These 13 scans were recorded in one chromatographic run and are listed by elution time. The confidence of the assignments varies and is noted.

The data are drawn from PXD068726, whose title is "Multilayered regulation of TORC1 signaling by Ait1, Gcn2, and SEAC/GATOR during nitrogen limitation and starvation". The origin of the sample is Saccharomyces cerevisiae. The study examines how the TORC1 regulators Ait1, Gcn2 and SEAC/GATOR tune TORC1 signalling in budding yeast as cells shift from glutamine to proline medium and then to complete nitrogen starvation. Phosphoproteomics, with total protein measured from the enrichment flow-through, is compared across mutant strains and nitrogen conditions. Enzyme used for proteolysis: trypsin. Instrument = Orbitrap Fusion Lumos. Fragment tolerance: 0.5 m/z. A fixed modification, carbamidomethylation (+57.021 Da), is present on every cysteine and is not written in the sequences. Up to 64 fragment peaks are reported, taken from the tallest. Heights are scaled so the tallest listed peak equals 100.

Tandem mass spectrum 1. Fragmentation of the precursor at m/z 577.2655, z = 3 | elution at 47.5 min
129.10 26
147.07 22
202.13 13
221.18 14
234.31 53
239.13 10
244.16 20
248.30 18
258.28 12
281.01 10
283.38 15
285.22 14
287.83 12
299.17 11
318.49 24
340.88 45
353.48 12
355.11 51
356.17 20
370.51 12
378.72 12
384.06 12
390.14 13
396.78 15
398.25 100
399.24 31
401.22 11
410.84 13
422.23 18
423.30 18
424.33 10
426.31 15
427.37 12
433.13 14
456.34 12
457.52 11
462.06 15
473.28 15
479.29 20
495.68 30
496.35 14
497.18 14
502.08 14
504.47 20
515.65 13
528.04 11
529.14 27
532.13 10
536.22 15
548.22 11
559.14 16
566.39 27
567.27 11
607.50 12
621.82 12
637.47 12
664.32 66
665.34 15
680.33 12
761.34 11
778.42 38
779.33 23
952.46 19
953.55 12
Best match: RSAT[+79.9663]PANSSNGANFQK
Assignment confidence: 0.90
Not ruled out: RS[+79.9663]ATPANSSNGANFQK (prob. 0.10)
These differ only in where the modification sits.
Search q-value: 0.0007
Taxon: Saccharomyces cerevisiae
Peak annotations (best match): 129.10 is a1 or y1-H2O, 147.07 is y1, 244.16 is b2, 248.30 is b5-H3PO4^2, 340.88 is b7-H3PO4^2, 398.25 is b4-H3PO4, 399.24 is b4-H3PO4 13C, 422.23 is y3, 433.13 is y8^2 or b8^2, 536.22 is y4, 566.39 is b6-H3PO4, 567.27 is b6-H3PO4 13C, 664.32 is y6 or b6, 680.33 is b7-H3PO4, 761.34 is b7-NH3 or y7-NH3, 778.42 is y7, 779.33 is y7 13C, 952.46 is y9 or b9

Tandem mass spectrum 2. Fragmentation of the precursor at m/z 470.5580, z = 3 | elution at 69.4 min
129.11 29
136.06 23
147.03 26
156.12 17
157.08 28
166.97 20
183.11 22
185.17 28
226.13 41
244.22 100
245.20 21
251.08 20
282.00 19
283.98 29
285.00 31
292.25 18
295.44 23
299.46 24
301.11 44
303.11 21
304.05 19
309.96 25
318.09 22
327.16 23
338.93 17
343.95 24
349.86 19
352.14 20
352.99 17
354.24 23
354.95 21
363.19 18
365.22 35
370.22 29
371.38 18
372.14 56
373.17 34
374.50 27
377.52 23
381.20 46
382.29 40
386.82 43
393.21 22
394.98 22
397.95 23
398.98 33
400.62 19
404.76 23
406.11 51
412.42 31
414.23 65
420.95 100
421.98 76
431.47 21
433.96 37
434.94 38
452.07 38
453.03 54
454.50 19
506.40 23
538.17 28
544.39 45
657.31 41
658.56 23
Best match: SNTS[+79.9663]PSVLYHPK
Assignment confidence: 0.65
Not ruled out: S[+79.9663]NTSPSVLYHPK (prob. 0.20); SNT[+79.9663]SPSVLYHPK (prob. 0.10)
These differ only in where the modification sits.
Taxon: Saccharomyces cerevisiae
Peak annotations (best match): 129.11 is y1-H2O, 136.06 is imm. Y, 147.03 is y1, 226.13 is y2-H2O, 244.22 is y2, 303.11 is b3, 363.19 is y3-H2O, 372.14 is b4-H3PO4, 381.20 is y3, 433.96 is b8^2, 544.39 is y4, 657.31 is y5

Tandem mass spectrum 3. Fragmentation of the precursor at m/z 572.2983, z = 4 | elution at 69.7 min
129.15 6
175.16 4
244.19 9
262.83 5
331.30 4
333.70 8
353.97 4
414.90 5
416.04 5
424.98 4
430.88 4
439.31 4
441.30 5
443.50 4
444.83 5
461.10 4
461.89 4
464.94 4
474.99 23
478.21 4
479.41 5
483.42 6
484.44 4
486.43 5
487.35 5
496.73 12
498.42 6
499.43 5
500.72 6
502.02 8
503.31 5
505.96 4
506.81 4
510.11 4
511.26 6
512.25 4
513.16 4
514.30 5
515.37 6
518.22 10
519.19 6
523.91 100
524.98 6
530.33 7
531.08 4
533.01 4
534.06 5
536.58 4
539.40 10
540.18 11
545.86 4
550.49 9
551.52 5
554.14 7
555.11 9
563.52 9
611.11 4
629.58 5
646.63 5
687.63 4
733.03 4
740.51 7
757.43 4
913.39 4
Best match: SKTS[+79.9663]PIISTAHTPQQVAQSPK
Assignment confidence: 0.40
Not ruled out: SKTSPIISTAHT[+79.9663]PQQVAQSPK (prob. 0.25); S[+79.9663]KTSPIISTAHTPQQVAQSPK (prob. 0.15); SKT[+79.9663]SPIISTAHTPQQVAQSPK (prob. 0.10)
These differ only in where the modification sits.
Taxon: Saccharomyces cerevisiae
Peak annotations (best match): 244.19 is y2, 331.30 is y3, 530.33 is y5, 757.43 is y7

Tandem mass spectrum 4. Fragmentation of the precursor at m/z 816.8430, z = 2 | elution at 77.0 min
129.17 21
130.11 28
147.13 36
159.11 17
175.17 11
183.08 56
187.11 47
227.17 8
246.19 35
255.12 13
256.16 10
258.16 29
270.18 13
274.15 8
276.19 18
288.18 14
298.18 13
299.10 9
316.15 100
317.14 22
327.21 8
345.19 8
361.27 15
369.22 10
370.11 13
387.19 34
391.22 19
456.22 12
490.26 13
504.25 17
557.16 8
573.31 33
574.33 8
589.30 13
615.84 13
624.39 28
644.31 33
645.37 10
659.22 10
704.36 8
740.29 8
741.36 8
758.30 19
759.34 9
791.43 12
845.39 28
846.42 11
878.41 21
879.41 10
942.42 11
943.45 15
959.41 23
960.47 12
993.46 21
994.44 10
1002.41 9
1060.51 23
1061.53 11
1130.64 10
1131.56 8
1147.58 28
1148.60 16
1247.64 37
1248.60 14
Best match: SSIGS[+79.9663]QDSSDVEDVK
Assignment confidence: 0.98
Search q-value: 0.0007
Taxon: Saccharomyces cerevisiae
Peak annotations: 129.17 is y1-H2O, 130.11 is y1-NH3, 147.13 is y1 or a2, 175.17 is b2, 246.19 is y2, 270.18 is b3-H2O, 288.18 is b3, 327.21 is b4-H2O, 345.19 is b4, 361.27 is y3, 387.19 is y7-H2O^2, 490.26 is y4, 589.30 is y5, 624.39 is y12-H3PO4^2, 704.36 is y6, 791.43 is y7, 878.41 is y8, 879.41 is y8 13C, 993.46 is y9, 994.44 is y9 13C, 1247.64 is y12-H3PO4, 1248.60 is y12-H3PO4 13C

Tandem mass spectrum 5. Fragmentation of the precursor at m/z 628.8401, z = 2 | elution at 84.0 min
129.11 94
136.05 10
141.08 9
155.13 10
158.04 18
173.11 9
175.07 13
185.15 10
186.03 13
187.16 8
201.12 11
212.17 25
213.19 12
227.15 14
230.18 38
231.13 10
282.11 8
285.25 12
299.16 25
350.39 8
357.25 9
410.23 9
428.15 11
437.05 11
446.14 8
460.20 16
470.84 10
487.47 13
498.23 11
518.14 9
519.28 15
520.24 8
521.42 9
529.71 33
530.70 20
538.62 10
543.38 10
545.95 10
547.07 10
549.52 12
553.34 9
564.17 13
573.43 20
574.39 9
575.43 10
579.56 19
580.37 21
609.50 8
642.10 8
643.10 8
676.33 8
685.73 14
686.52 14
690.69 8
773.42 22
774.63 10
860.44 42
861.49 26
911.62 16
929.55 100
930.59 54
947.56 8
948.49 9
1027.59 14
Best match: TKS[+79.9663]SSILTLAR
Assignment confidence: 0.95
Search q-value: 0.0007
Taxon: Saccharomyces cerevisiae
Peak annotations: 158.04 is y1-NH3, 175.07 is y1, 212.17 is b2-H2O, 230.18 is b2, 299.16 is b3-H3PO4, 350.39 is b7-H3PO4^2, 460.20 is y4, 529.71 is y10-H3PO4^2, 573.43 is y5, 574.39 is y5 13C, 773.42 is y7, 860.44 is y8, 861.49 is y8 13C, 929.55 is y9-H3PO4, 930.59 is y9-H3PO4 13C, 1027.59 is y9

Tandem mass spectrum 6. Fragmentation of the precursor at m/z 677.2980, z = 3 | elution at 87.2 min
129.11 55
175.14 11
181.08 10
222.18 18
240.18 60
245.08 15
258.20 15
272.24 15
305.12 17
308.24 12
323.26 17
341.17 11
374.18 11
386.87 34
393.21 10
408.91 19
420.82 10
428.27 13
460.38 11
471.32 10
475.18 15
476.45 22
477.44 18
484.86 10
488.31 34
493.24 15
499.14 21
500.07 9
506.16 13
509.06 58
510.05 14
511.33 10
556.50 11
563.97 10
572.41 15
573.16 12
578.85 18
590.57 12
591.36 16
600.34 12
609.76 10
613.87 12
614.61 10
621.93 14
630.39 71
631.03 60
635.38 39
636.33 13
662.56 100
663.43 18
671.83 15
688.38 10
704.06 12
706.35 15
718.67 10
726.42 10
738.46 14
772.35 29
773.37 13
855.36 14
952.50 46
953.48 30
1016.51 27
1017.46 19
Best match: EKTS[+79.9663]T[+79.9663]PPLPM[+15.9949]HFNAQR
Assignment confidence: 0.50
Not ruled out: EKT[+79.9663]ST[+79.9663]PPLPM[+15.9949]HFNAQR (prob. 0.45)
These differ only in where the modification sits.
Taxon: Saccharomyces cerevisiae
Peak annotations (best match): 175.14 is y1, 240.18 is b2-H2O, 258.20 is b2, 305.12 is b5-H3PO4^2, 341.17 is b3-H2O, 374.18 is y3, 386.87 is y6^2, 428.27 is b4-H3PO4, 471.32 is y4-NH3, 488.31 is y4, 509.06 is y8^2, 556.50 is b9^2, 613.87 is y10^2, 635.38 is y5, 636.33 is y5 13C, 662.56 is y11^2, 704.06 is y12-H3PO4^2, 706.35 is b6-H3PO4, 772.35 is y6, 773.37 is y6 13C, 1016.51 is y8, 1017.46 is y8 13C

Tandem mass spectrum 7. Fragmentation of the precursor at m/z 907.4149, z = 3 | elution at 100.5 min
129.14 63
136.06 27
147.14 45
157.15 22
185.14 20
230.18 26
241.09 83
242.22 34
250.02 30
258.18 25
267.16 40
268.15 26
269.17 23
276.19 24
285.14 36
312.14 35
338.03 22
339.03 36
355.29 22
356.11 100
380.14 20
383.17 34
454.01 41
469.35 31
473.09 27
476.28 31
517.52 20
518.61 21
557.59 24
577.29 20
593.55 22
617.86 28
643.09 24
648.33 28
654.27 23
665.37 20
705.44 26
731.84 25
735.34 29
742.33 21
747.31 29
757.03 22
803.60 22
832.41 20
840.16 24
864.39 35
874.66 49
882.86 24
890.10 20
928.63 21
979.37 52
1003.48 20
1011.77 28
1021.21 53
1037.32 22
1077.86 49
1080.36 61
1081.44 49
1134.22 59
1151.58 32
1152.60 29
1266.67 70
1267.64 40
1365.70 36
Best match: ST[+79.9663]NALLEDDSTKVDATDESATSLEK
Assignment confidence: 0.80
Not ruled out: S[+79.9663]TNALLEDDSTKVDATDESATSLEK (prob. 0.20)
These differ only in where the modification sits.
Taxon: Saccharomyces cerevisiae
Peak annotations (best match): 129.14 is y1-H2O, 147.14 is y1, 241.09 is a2, 258.18 is y2-H2O, 276.19 is y2, 285.14 is b3-H3PO4, 356.11 is b4-H3PO4, 383.17 is b3, 454.01 is b4, 469.35 is b5-H3PO4, 476.28 is y4, 577.29 is y5, 648.33 is y6, 735.34 is y7, 747.31 is y14^2, 832.41 is y16-H2O^2, 864.39 is y8, 874.66 is precursor-H3PO4^3, 890.10 is y17-H2O^2, 979.37 is y9, 1021.21 is y19^2, 1037.32 is b19^2, 1077.86 is y20^2, 1080.36 is y10, 1081.44 is y10 13C, 1134.22 is y21^2, 1151.58 is y11, 1152.60 is y11 13C, 1266.67 is y12, 1267.64 is y12 13C, 1365.70 is y13

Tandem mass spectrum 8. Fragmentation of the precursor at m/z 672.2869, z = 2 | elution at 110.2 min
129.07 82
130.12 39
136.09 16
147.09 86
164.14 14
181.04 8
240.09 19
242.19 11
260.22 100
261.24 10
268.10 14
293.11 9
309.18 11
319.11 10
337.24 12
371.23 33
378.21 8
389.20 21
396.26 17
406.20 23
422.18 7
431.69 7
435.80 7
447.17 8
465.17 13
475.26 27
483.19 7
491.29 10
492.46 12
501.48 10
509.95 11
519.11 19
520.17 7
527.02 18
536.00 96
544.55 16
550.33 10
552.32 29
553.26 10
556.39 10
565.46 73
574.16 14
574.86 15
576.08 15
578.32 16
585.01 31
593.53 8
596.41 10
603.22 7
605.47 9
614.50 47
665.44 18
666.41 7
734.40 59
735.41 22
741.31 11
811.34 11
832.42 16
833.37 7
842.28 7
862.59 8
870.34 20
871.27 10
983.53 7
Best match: [+42.0106]-S[+79.9663]SSKS[+79.9663]LYELK
Assignment confidence: 0.70
Not ruled out: [+42.0106]-SS[+79.9663]SKS[+79.9663]LYELK (prob. 0.20)
These differ only in where the modification sits.
Taxon: Saccharomyces cerevisiae
Peak annotations (best match): 129.07 is y1-H2O, 136.09 is imm. Y, 147.09 is y1, 242.19 is y2-H2O, 260.22 is y2, 371.23 is y3-H2O, 389.20 is y3, 431.69 is y7-H3PO4^2, 475.26 is y8-H3PO4^2, 550.33 is b9-H3PO4^2, 552.32 is y4, 553.26 is y4 13C, 665.44 is y5, 666.41 is y5 13C, 734.40 is y6-H3PO4, 735.41 is y6-H3PO4 13C, 832.42 is y6, 833.37 is y6 13C, 862.59 is y7-H3PO4

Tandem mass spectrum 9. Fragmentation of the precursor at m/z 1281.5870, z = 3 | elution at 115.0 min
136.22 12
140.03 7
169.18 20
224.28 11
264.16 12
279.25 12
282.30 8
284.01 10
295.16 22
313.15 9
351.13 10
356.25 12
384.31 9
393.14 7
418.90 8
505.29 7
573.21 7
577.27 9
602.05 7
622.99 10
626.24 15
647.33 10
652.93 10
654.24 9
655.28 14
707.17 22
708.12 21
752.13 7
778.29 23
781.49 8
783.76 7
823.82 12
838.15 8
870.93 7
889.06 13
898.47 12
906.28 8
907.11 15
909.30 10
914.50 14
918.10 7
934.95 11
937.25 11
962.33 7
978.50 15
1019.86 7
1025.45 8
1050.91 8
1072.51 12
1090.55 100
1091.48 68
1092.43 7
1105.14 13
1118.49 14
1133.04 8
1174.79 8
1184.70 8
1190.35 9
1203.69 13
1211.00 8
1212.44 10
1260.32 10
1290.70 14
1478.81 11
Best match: WTNDHPSS[+79.9663]PSQYQYPSQPALSTSIPSQAPSFSNR
Assignment confidence: 0.40
Not ruled out: WTNDHPSSPSQY[+79.9663]QYPSQPALSTSIPSQAPSFSNR (prob. 0.10); WTNDHPSSPSQYQYPS[+79.9663]QPALSTSIPSQAPSFSNR (prob. 0.10); WTNDHPSSPSQYQY[+79.9663]PSQPALSTSIPSQAPSFSNR (prob. 0.05)
These differ only in where the modification sits.
Peak annotations (best match): 136.22 is imm. Y, 505.29 is y4-H2O, 654.24 is b5, 778.29 is y7, 934.95 is b15^2, 978.50 is b16^2, 1072.51 is y10-H2O, 1090.55 is y10, 1091.48 is y10 13C, 1203.69 is y11, 1290.70 is y12, 1478.81 is y14

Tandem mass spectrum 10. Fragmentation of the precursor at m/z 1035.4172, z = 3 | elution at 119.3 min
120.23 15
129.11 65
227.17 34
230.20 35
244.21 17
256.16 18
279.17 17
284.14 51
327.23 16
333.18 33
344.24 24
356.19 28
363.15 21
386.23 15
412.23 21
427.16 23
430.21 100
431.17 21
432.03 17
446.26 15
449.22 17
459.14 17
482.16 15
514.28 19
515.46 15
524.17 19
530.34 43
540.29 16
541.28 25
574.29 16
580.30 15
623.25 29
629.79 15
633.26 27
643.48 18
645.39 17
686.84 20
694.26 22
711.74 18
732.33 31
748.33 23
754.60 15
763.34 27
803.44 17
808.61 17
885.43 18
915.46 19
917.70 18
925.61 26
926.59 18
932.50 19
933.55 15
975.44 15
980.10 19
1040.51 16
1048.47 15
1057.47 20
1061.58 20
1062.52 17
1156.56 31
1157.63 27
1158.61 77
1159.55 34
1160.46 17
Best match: TKNDDT[+79.9663]NEEGFFTAS[+79.9663]EPEEASSQPWK
Assignment confidence: 0.50
Not ruled out: TKNDDTNEEGFFT[+79.9663]AS[+79.9663]EPEEASSQPWK (prob. 0.25); TKNDDT[+79.9663]NEEGFFT[+79.9663]ASEPEEASSQPWK (prob. 0.20)
These differ only in where the modification sits.
Taxon: Saccharomyces cerevisiae
Peak annotations (best match): 120.23 is imm. F, 129.11 is y1-H2O, 230.20 is b2, 333.18 is y2, 344.24 is b3, 386.23 is b7-H3PO4^2, 412.23 is y3-H2O, 430.21 is y3, 431.17 is y3 13C, 459.14 is b4, 540.29 is y4-H2O, 541.28 is y4-NH3, 574.29 is b5, 645.39 is y5, 732.33 is y6, 763.34 is y13^2, 803.44 is y7, 915.46 is y8-NH3, 932.50 is y8, 1061.58 is y9, 1062.52 is y9 13C, 1158.61 is y10, 1159.55 is y10 13C

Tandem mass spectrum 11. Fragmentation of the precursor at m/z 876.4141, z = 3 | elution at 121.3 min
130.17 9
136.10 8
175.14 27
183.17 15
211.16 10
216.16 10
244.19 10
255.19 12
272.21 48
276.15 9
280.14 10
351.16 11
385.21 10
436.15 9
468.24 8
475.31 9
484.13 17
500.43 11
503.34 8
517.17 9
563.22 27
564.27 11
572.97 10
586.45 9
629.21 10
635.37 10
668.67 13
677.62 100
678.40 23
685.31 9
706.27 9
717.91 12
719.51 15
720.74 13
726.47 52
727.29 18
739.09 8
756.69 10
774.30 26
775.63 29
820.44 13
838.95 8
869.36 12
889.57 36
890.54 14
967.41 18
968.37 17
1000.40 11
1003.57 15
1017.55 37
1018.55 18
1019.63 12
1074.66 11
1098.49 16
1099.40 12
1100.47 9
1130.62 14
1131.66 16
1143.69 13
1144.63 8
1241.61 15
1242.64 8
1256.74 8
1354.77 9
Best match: RNS[+79.9663]QSANEMLASQIQDFQNIPR
Assignment confidence: 0.75
Not ruled out: RNSQS[+79.9663]ANEMLASQIQDFQNIPR (prob. 0.20)
These differ only in where the modification sits.
Taxon: Saccharomyces cerevisiae
Peak annotations (best match): 136.10 is b2^2, 175.14 is y1, 255.19 is y2-NH3, 272.21 is y2, 385.21 is y3, 468.24 is b4-H3PO4, 484.13 is b8^2, 685.31 is b12^2, 706.27 is b6-H2O, 869.36 is b8-H3PO4, 889.57 is y7, 890.54 is y7 13C, 967.41 is b8, 1017.55 is y8, 1018.55 is y8 13C, 1098.49 is b9, 1099.40 is b9 13C, 1130.62 is y9

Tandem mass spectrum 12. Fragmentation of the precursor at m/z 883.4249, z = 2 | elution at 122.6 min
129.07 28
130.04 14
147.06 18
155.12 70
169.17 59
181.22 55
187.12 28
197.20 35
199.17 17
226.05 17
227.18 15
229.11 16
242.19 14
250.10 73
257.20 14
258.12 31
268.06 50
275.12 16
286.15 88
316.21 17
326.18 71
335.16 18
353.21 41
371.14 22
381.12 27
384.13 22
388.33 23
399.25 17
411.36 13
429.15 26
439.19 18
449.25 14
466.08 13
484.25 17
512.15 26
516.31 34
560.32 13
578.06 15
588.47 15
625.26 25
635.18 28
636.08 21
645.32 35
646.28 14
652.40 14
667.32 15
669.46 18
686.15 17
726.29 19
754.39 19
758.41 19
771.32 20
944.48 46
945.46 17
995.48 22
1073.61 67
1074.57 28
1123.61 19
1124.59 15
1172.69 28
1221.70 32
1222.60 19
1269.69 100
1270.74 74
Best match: ESS[+79.9663]IPVEGELEQLQK
Assignment confidence: 0.55
Not ruled out: ES[+79.9663]SIPVEGELEQLQK (prob. 0.45)
These differ only in where the modification sits.
Taxon: Saccharomyces cerevisiae
Peak annotations (best match): 129.07 is y1-H2O, 147.06 is y1, 199.17 is b2-H2O, 257.20 is y2-H2O, 258.12 is y2-NH3, 275.12 is y2, 286.15 is b3-H3PO4, 384.13 is b3, 388.33 is y3, 399.25 is b4-H3PO4, 516.31 is y4, 645.32 is y5, 646.28 is y5 13C, 758.41 is y6, 944.48 is y8, 945.46 is y8 13C, 1073.61 is y9, 1074.57 is y9 13C, 1172.69 is y10, 1269.69 is y11, 1270.74 is y11 13C

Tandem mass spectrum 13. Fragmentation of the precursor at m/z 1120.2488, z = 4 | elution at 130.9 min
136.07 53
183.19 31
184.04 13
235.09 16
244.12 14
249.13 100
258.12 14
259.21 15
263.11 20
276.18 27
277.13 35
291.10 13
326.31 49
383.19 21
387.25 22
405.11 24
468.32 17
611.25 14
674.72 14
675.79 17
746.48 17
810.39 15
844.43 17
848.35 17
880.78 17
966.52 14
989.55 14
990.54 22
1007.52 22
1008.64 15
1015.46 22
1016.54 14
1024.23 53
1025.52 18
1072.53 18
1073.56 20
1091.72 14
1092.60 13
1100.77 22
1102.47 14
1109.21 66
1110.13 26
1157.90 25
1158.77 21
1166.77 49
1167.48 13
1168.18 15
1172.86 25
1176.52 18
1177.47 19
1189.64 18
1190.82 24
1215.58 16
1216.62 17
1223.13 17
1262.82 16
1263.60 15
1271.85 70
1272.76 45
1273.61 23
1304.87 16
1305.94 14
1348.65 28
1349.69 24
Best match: YLEENDKDLLDFAGTNPLDGIDS[+79.9663]QDEGEDAERNSNIEEK
Assignment confidence: 0.85
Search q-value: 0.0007
Taxon: Saccharomyces cerevisiae
Peak annotations: 136.07 is imm. Y, 249.13 is a2, 258.12 is y2-H2O, 259.21 is b2-H2O or y2-NH3, 276.18 is y2, 277.13 is b2, 387.25 is y3-H2O, 405.11 is y3, 810.39 is y14^2, 880.78 is y23^3, 966.52 is y17-H3PO4^2, 989.55 is y8, 1007.52 is b8, 1008.64 is b8 13C, 1015.46 is y17^2, 1024.23 is y18-H3PO4^2, 1109.21 is y20-H3PO4^2, 1157.90 is y20^2 or y31^3, 1166.77 is y21-H3PO4^2, 1167.48 is b21^2, 1189.64 is y10, 1215.58 is y21^2 or b10-H2O, 1223.13 is y22-H3PO4^2, 1271.85 is y22^2 or y23-H3PO4^2, 1348.65 is b11, 1349.69 is b11 13C